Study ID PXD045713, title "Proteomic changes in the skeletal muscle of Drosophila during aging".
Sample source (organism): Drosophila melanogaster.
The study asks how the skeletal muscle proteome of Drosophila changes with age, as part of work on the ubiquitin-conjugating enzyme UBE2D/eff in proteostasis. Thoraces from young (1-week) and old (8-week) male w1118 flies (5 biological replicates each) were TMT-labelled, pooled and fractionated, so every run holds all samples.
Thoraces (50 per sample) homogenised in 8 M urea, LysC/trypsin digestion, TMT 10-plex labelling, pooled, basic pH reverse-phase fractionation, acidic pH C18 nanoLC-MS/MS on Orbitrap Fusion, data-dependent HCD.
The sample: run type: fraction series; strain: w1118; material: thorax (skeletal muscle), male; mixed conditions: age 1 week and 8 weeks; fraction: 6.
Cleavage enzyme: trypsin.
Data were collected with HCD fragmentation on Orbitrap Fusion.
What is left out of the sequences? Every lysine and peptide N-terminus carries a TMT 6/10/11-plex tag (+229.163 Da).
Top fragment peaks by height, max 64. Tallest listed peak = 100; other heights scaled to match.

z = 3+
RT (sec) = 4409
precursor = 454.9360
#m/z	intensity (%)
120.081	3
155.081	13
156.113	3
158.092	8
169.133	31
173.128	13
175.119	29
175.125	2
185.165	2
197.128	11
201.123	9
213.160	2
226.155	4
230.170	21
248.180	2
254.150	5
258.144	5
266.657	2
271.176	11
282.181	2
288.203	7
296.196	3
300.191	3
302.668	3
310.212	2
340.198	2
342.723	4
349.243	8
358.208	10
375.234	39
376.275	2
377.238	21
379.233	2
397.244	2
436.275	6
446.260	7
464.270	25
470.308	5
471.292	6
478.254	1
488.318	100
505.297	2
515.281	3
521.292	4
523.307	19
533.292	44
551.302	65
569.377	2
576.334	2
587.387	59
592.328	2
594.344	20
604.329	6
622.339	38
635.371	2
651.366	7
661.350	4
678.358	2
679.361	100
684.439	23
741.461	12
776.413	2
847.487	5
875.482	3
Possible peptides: {"FSSAGPVLSIR": "firm, 99%"}
Cleavages seen: 10 of 10
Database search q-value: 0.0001
From protein: Polyadenylate-binding protein (pAbp, P21187)
Protein's organism: Drosophila melanogaster
Neutral mass: 1361.786 Da
Residues the ladder does not order: none
Fragment annotation:
120.081,imm F
155.081,int GP
158.092,y1-NH3
169.133,int PV-CO
173.128,int LS-CO
175.119,y1
185.165,int VL-CO
197.128,int PV
201.123,int LS
213.160,int VL
230.170,cleaved tag
254.150,int GPV
271.176,y2-NH3
282.181,int VLS-H2O
288.203,y2
300.191,int VLS
310.212,int PVL
342.723,y6++
349.243,a1
358.208,y3-NH3
375.234,y3
377.238,b1
397.244,int PVLS
436.275,a2
446.260,b2-H2O
464.270,b2
470.308,y4-H2O
471.292,y4-NH3
488.318,y4
523.307,a3
533.292,b3-H2O
551.302,b3
569.377,y5-H2O
587.387,y5
594.344,a4
604.329,b4-H2O
622.339,b4
651.366,a5
661.350,b5-H2O
679.361,b5
684.439,y6
741.461,y7
776.413,b6
847.487,a7
875.482,b7